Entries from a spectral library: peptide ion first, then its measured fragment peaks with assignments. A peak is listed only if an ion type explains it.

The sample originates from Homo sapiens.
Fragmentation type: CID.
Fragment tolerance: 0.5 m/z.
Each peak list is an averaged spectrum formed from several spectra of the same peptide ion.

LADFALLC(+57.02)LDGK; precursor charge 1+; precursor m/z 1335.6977
592.2|100 <y_5>
631.3|32 <b_6>
705.3|69 <y_6>
744.2|44 <b_7>
1132.4|33 <b_10>
1133.3|28 <b_10 iso1>
1151.5|40 <y_10>
1152.5|24 <y_10 iso1>
1317.6|88 <precursor-H2O>
Assignment confidence: 0.99

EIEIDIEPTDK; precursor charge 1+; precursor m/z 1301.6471
460.3|20 <y_4>
582.3|5 <b_5-H2O>
589.3|6 <y_5>
702.5|20 <y_6>
817.5|4 <y_7>
930.6|9 <y_8>
1283.6|100 <precursor-H2O>
Assignment confidence: 0.99

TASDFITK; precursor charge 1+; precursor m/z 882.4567
357.2|16 <b_4-H2O>
361.3|27 <y_3>
375.2|14 <b_4>
504.2|76 <b_5-H2O>
505.3|17 <b_5-H2O iso1>
508.4|100 <y_4>
509.4|19 <y_4 iso1>
522.3|40 <b_5>
617.3|99 <b_6-H2O>
618.3|21 <b_6-H2O iso1>
623.4|26 <y_5>
635.4|49 <b_6>
710.4|44 <y_6>
736.4|30 <b_7>
864.4|98 <precursor-H2O>
Assignment confidence: 0.99

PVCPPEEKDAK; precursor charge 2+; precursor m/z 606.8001
197.1|5 <b_2>
218.2|17 <y_2>
300.3|29 <b_3>
397.4|4 <b_4>
457.4|18 <y_8++>
461.4|7 <y_4>
509.0|59 <y_9++>
590.3|9 <y_5>
623.3|5 <b_6>
752.4|6 <b_7>
799.4|7 <y_7-NH3>
816.3|16 <y_7>
817.4|4 <y_7 iso1>
895.5|9 <y_8-H2O>
913.5|100 <y_8>
914.5|34 <y_8 iso1>
977.5|12 <b_9-H2O>
995.4|60 <b_9>
996.5|27 <b_9 iso1>
998.7|7 <y_9-H2O>
1016.5|67 <y_9>
1017.5|23 <y_9 iso1>
1066.7|6 <b_10>
1115.6|7 <y_10>
Assignment confidence: 0.99

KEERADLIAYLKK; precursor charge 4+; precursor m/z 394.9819
136.0|37 <imm Y>
276.3|66 <y_4++>
311.9|87 <y_5++>
388.4|87 <y_3>
421.8|100 <b_7++>
424.8|21 <y_7++>
440.8|82 <y_11+++>
514.0|84 <b_9++>
551.4|76 <y_4>
552.6|24 <y_4 iso1>
622.5|63 <y_5>
Assignment confidence: 0.99